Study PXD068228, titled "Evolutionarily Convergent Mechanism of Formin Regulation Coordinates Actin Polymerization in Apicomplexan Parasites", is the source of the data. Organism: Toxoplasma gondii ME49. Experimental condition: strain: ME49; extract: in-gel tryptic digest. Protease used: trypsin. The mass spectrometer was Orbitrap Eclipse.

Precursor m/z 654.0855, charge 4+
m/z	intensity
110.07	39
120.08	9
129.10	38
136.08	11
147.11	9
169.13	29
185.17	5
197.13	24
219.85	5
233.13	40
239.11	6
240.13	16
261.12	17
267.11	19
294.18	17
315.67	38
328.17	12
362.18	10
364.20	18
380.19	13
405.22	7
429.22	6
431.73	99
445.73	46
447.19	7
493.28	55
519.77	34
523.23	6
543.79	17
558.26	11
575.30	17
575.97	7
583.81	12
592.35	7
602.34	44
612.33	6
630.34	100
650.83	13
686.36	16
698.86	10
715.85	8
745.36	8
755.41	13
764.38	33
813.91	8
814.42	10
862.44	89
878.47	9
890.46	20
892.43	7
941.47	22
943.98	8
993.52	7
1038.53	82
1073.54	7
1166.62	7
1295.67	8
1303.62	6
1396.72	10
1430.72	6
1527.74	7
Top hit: HELLHPYPVMTEKPGEYVAQFK
Chance of being right: 0.99
Alternative assignments: -
Mods: none
Molecular formula: C122H181N29O33S
Calculated mass: 2612.3097 Da
Share of listed intensity explained: 85%
Backbone bonds with an ion: 17 of 21
Source protein: Proliferation-associated protein 2G4, putative (TGME49_279390, S8GGC0)
Species: Toxoplasma gondii
Precursor neutral mass: 2612.313 Da
Order not fixed by the main ion series: H1-E2, G15-E16, V18-Q20
Peak labels:
110.07	39	Imm-H
120.08	9	Imm-F
129.10	38	y1-H2O
136.08	11	Imm-Y
147.11	9	y1
169.13	29	internal PV-CO
185.17	5	unassigned
197.13	24	internal PV
219.85	5	unassigned
233.13	40	internal PY-CO
239.11	6	a2
240.13	16	unassigned
261.12	17	internal PY
267.11	19	b2
294.18	17	y2
315.67	38	b5++
328.17	12	internal PVM
362.18	10	b3-H2O
364.20	18	b6++
380.19	13	b3
405.22	7	y3-NH3
429.22	6	internal PVMT
431.73	99	unassigned
445.73	46	b7++
447.19	7	internal PGEY
493.28	55	b4
519.77	34	y9++
523.23	6	unassigned
543.79	17	b9++
558.26	11	internal PVMTE
575.30	17	y15+++
575.97	7	unassigned
583.81	12	y10++
592.35	7	y5
602.34	44	a5
612.33	6	b5-H2O
630.34	100	b5
650.83	13	b11-H2O++
686.36	16	internal PVMTEK
698.86	10	y12++
715.85	8	unassigned
745.36	8	unassigned
755.41	13	y6
764.38	33	y13++
813.91	8	y14++
814.42	10	y14++ 13C
862.44	89	y15++
878.47	9	unassigned
890.46	20	b7
892.43	7	unassigned
941.47	22	y8
943.98	8	y16++
993.52	7	unassigned
1038.53	82	y9
1073.54	7	unassigned
1166.62	7	y10
1295.67	8	y11
1303.62	6	unassigned
1396.72	10	y12
1430.72	6	unassigned
1527.74	7	y13